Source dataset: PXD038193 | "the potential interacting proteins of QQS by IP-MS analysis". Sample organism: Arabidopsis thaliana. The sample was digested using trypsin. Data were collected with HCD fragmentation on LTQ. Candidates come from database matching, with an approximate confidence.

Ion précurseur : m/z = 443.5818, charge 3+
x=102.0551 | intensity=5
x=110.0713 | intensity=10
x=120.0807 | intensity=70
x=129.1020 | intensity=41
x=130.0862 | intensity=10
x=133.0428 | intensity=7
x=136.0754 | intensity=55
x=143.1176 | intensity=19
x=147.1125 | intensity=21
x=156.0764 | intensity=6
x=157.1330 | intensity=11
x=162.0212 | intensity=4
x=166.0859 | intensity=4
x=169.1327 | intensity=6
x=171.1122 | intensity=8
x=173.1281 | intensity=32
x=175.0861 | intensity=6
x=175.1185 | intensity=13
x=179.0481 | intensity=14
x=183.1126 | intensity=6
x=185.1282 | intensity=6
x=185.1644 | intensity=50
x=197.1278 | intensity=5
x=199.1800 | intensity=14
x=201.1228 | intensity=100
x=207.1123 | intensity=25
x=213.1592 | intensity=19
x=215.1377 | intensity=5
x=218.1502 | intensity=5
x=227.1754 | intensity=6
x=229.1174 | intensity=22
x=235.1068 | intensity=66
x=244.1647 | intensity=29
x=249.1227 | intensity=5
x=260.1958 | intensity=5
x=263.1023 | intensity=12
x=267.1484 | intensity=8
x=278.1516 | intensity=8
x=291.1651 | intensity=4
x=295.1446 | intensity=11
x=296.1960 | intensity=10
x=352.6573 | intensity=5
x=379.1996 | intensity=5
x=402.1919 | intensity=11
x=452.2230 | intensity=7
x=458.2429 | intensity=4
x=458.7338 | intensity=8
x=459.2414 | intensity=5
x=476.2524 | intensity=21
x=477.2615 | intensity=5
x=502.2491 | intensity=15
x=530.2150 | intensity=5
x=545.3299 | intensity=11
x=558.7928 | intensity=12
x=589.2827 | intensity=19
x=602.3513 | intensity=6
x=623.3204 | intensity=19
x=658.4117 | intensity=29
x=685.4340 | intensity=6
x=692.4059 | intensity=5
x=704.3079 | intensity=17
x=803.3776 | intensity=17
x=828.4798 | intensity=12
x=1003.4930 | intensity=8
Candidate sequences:
* VLLSIVDHYNR (confident)
Modified residues: none | Monoisotopic mass: 1327.7248 Da | Error: -0.9 ppm | Explained intensity: 27% | Measured neutral mass: 1327.724 Da | Specificity: one end was not made by the enzyme | Order taken from the database: V1-L2, Y9-N10
Ions assigned: 110.0713 [imm. H], 136.0754 [imm. Y], 175.1185 [y1], 185.1644 [a2], 213.1592 [b2], 295.1446 [y4²⁺], 352.6573 [y5²⁺], 402.1919 [y6²⁺], 452.2230 [y3], 458.7338 [y7²⁺], 502.2491 [y8²⁺], 558.7928 [y9²⁺], 589.2827 [y4], 704.3079 [y5], 803.3776 [y6], 1003.4930 [y8]